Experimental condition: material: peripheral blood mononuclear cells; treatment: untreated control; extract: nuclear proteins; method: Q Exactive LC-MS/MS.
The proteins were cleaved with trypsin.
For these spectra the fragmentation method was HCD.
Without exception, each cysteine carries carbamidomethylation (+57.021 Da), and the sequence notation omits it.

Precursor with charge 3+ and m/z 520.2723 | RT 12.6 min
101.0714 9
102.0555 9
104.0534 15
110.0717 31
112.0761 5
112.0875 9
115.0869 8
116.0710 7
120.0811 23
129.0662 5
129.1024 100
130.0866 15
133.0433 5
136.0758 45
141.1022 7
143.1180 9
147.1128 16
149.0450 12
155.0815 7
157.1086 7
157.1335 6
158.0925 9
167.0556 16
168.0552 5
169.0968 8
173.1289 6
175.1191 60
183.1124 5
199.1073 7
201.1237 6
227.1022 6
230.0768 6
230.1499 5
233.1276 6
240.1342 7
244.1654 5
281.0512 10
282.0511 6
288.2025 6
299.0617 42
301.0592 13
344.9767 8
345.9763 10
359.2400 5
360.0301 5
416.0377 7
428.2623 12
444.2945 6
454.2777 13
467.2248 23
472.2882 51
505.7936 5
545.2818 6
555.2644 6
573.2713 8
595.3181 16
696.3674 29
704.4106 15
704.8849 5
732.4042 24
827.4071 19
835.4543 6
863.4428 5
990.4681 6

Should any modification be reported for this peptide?
Modifications to report: none.

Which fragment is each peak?
immonium E at 102.0555 | immonium M at 104.0534 | immonium R-NH3 at 112.0875 | immonium Y at 136.0758 | y1-H2O at 157.1086 | y1-NH3 at 158.0925 | y1 at 175.1191 | a4 at 444.2945 | b4-H2O at 454.2777 | y3 at 467.2248 | b4 at 472.2882 | y4 at 595.3181 | y5 at 696.3674 | a6 at 704.4106 | b6 at 732.4042 | y6 at 827.4071 | a7 at 835.4543 | b7 at 863.4428 | y7 at 990.4681

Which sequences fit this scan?
1. RITTPYMTKYER - 0.99

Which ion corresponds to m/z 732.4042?
The peak at m/z 732.4042 is the ion b6, which here means the first 6 residues (RITTPY), charge 1+.